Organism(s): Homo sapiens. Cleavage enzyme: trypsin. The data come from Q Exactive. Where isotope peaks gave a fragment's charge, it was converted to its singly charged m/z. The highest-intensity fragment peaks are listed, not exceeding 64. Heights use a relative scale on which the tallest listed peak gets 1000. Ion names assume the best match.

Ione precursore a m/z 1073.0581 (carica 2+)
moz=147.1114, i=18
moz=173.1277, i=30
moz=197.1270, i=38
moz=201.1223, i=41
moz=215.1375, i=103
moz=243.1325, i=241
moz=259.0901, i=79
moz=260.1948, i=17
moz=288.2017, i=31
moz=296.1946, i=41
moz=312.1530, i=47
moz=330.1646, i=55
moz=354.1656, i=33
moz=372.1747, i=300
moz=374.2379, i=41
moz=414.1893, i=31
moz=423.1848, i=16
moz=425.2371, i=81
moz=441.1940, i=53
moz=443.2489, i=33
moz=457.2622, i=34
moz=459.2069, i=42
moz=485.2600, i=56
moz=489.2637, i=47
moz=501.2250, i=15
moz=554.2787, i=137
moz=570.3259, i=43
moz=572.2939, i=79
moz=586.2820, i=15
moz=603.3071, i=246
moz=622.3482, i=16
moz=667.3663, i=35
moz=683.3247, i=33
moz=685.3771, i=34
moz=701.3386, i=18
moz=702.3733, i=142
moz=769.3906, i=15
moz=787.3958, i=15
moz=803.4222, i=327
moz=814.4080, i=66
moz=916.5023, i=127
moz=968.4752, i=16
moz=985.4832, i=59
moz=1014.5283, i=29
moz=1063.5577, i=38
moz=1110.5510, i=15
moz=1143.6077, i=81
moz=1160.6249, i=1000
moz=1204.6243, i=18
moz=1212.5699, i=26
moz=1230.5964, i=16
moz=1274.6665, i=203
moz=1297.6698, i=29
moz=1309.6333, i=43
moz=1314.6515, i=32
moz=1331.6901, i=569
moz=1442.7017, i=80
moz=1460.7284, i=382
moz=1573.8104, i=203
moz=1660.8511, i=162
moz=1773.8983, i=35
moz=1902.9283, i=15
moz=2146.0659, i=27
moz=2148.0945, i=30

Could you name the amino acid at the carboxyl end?
The residue is lysine (K).

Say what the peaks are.
147.1114 = y1; 173.1277 = LS-CO internal; 201.1223 = LS internal; 215.1375 = a2; 243.1325 = b2; 259.0901 = EE internal; 260.1948 = y2; 312.1530 = ELS-H2O internal; 330.1646 = ELS internal; 354.1656 = b3-H2O; 372.1747 = b3; 374.2379 = y3; 443.2489 = ELSL internal; 457.2622 = a4; 459.2069 = EELS internal; 485.2600 = b4; 489.2637 = y4; 554.2787 = b5-H2O; 572.2939 = b5; 586.2820 = y5-NH3; 603.3071 = y5; 667.3663 = b6-H2O; 685.3771 = b6; 702.3733 = y6; 803.4222 = y7; 814.4080 = b7; 916.5023 = y8; 985.4832 = b9; 1143.6077 = y10-NH3; 1160.6249 = y10; 1212.5699 = b11-NH3; 1274.6665 = y11; 1314.6515 = y12-NH3; 1331.6901 = y12; 1460.7284 = y13; 1573.8104 = y14; 1660.8511 = y15

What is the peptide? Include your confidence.
LEELSLEGNPFLTVNDNLK 0.99